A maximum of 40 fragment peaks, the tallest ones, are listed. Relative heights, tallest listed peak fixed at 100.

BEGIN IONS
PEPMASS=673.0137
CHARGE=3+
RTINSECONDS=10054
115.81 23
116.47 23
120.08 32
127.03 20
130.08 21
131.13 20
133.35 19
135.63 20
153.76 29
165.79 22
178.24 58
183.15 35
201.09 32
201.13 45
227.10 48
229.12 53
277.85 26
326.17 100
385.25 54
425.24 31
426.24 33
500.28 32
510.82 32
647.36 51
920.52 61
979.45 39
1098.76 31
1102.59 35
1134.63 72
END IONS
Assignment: DLAEPELFGPTSLFDLPR
Conf.: highly likely
Monoisotopic mass: 2016.0204 Da
Mass error: -0.6 ppm
Explained intensity: 37%
Cleavages seen: 5 of 17
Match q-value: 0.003
Protein: D-aspartate oxidase 3 (ddo-3, O01739)
Observed mass: 2016.019 Da
Order not shown by the fragments: D1-L2, A3-F8, G9-L13, L16-R18
Matched peaks:
385.25,y3
500.28,y4
647.36,y5
1102.59,y10
229.12,b2
201.13,a2
326.17,int(DLP)
120.08,F immonium

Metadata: Sample: Caenorhabditis elegans. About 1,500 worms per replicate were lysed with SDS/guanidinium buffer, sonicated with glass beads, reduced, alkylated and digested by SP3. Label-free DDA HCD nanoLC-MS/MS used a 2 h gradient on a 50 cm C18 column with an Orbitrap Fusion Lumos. The sample: material: whole body; genotype: wild type; treatment: Escherichia coli OP50 (control); time: 12 h post L4 (young adult); medium: peptone-free medium plates. Enzyme used for proteolysis: trypsin. Spectra were recorded on Orbitrap Fusion Lumos using HCD fragmentation.